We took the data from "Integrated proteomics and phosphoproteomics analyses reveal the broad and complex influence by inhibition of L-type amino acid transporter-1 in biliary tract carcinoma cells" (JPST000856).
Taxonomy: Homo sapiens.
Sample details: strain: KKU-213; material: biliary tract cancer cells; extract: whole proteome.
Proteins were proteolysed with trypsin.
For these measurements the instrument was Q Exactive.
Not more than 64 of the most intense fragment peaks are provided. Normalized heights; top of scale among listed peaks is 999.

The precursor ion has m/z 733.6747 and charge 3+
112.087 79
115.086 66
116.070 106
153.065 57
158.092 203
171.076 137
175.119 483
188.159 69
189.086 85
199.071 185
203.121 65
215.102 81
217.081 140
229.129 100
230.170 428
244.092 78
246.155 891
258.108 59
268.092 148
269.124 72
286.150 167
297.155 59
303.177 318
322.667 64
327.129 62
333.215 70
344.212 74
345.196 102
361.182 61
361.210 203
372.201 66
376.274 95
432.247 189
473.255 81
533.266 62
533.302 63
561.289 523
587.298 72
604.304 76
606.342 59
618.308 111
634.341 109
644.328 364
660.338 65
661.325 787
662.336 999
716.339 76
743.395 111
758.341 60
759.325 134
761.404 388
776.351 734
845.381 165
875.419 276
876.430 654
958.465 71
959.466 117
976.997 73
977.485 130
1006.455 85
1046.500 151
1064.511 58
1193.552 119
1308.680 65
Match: [TMT6plex]-MAETVDTSEMVN[Deamidated]GATEQR
How sure: 99%
PTMs: a TMT 6/10/11-plex tag on the N-terminus and deamidation on N12; Elemental formula: C85[13C]4H148N23[15N]O36S2; Calculated monoisotopic mass: 2198.0034 Da; Precursor mass error: -0.5 ppm; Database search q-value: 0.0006; Source protein: Spectrin beta chain, non-erythrocytic 1 (SPTBN1, Q01082); Protein positions: 2141-2158; Organism: Homo sapiens; Precursor neutral mass: 2198.002 Da; Order not fixed by the main ion series: T15-E16
Fragment annotation: imm. R-NH3 = 112.087 | y1-NH3 = 158.092 | internal TS-H2O = 171.076 | y1 = 175.119 | internal TS = 189.086 | internal DT-H2O = 199.071 | internal VD = 215.102 | internal DT = 217.081 | tag ion = 230.170 | internal N[Deamidated]GA = 244.092 | internal EQ = 258.108 | y2-NH3 = 286.150 | y2 = 303.177 | a1 = 333.215 | b1 = 361.210 | b2 = 432.247 | y4 = 533.266 | b3 = 561.289 | y5 = 604.304 | a4 = 634.341 | b4-H2O = 644.328 | y6 = 661.325 | b4 = 662.336 | b5-H2O = 743.395 | y7-H2O = 758.341 | y7-NH3 = 759.325 | b5 = 761.404 | y7 = 776.351 | y8 = 875.419 | b6 = 876.430 | b7-H2O = 959.466 | b7 = 977.485 | y9 = 1006.455 | b8-H2O = 1046.500 | b8 = 1064.511 | b9 = 1193.552